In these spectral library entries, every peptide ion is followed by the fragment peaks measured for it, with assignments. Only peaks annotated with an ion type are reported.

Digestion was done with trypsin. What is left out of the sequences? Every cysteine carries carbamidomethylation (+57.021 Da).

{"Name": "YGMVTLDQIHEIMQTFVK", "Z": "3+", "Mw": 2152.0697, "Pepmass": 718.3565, "ms2": [[352.1360, 70, "b3"], [494.2968, 29, "y4"], [753.3961, 32, "y6"], [801.4228, 41, "y13^2"], [851.9490, 69, "y14^2"], [866.4743, 53, "y7"], [901.4803, 73, "y15^2"], [995.5344, 34, "y8"], [1132.5688, 34, "y9"], [1990.0065, 100, "y17"]]}
Probability: 99%

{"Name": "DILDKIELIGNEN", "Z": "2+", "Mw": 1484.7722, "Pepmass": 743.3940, "ms2": [[133.0603, 32, "y1"], [201.1234, 100, "a2"], [211.1073, 9, "b2-18"], [229.1180, 45, "b2"], [244.0926, 62, "y2-18"], [262.1032, 10, "y2"], [285.1574, 8, "internal IGN"], [301.1149, 29, "internal GNE"], [416.1409, 20, "y4-17"], [433.1669, 9, "y4"], [698.4081, 9, "b6"], [827.4489, 10, "b7"], [940.5355, 22, "b8"]]}
Probability: 99%